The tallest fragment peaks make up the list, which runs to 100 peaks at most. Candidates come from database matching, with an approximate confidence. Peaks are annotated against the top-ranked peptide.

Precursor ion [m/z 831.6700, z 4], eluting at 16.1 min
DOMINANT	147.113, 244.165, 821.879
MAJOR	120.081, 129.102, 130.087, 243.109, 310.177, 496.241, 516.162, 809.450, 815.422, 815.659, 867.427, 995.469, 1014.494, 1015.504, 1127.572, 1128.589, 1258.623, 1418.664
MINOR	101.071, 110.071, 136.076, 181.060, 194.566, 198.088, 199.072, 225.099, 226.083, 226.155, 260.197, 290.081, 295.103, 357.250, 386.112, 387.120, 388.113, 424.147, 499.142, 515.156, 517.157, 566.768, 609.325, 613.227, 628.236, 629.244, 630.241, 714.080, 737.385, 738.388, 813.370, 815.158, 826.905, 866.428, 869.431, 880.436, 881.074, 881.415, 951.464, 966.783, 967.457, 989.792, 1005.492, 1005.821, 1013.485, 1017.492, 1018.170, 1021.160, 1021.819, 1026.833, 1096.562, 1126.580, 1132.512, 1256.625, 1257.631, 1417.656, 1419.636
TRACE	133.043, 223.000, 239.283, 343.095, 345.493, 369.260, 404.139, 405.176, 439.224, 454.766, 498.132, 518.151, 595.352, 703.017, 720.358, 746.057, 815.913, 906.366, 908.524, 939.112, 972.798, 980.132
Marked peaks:
y1 147.113
y2 310.177
y3 439.224
y4 496.241
y5 609.325
y6 737.385
y7 866.428
y9 1126.580
b25+++ 1005.492
y1-H2O 129.102
y1-NH3 130.087
y6-NH3 720.358
imm. Q 101.071
imm. F 120.081
imm. C(cam) 133.043
imm. Y 136.076
b25+++ iso1 1005.821
Proposed sequence: EFKPLVEEPQN(deam)LIKQNC(cam)ELFEQLGEYK
Reliability: very weak, 25%
Also possible: EFKPLVEEPQNLIKQN(deam)C(cam)ELFEQLGEYK - very weak, 20%; EFKPLVEEPQNLIKQNC(cam)ELFEQLGEYK at M+1 - very weak, 15%; EFKPLVEEPQ(deam)NLIKQNC(cam)ELFEQLGEYK - very weak, 10%; anything else - very weak, 30%
Observed mass: 3322.651 Da

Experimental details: Organism of origin: Homo sapiens. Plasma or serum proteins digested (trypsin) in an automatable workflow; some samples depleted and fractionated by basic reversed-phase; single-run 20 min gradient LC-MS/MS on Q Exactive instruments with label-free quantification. The sample: material: serum. Fragmentation technique: HCD.